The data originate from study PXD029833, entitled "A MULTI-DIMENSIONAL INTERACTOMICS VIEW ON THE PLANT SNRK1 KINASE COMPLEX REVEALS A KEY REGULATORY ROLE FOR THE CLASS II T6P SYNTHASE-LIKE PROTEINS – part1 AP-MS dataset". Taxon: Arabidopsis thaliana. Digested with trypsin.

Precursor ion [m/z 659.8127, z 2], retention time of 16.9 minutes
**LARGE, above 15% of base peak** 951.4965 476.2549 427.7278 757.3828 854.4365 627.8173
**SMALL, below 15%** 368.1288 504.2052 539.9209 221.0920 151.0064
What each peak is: b2 = 221.0920, b3 = 368.1288, y8 2+ = 427.7278, y9 2+ = 476.2549, p-CH4SO 2+ = 627.8173, y7 = 757.3828, y8 = 854.4365, y9 = 951.4965
Candidates, best first:
1) YGM(ox)PPPGSQVNR - 90%
Mods: oxidation on M3
Precursor error: -2.1 ppm
Cleavages seen: 4 of 11
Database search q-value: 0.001
Neutral mass: 1317.611 Da
Order not shown by the fragments: Y1-G2, P6-R12